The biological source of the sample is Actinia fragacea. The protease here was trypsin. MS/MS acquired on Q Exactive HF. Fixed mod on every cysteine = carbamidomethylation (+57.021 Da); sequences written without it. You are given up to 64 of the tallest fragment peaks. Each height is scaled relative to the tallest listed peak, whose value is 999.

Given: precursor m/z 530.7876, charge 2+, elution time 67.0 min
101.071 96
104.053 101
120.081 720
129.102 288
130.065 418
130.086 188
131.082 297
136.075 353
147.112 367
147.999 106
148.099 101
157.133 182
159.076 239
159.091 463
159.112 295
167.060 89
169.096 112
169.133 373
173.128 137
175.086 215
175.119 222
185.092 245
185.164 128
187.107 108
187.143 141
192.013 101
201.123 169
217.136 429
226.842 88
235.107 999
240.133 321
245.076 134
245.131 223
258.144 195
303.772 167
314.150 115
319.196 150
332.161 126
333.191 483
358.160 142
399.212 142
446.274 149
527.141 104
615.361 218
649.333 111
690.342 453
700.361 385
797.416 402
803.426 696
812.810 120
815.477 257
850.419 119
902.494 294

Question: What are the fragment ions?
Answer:
m/z 147.112: y1
m/z 333.191: y2
m/z 446.274: y3
m/z 690.342: y5
m/z 803.426: y6
m/z 902.494: y7
m/z 159.076: b2
m/z 258.144: b3
m/z 129.102: y1-H2O
m/z 130.086: y1-NH3
m/z 240.133: b3-H2O
m/z 131.082: a2
m/z 358.160: internal LDE
m/z 159.091: W immonium

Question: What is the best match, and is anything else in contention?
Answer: ASVLDELWK
Est. probability: 99%

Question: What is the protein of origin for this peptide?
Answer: RNA helicase (LOC116298609, A0A6P8I6L8, Actinia tenebrosa), residues 450 to 458.

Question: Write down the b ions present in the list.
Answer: b2 and b3.

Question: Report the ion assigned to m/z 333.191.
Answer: mz=333.191; ion=y2; description=the last 2 residues (WK), charge 1+

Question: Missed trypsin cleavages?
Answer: No.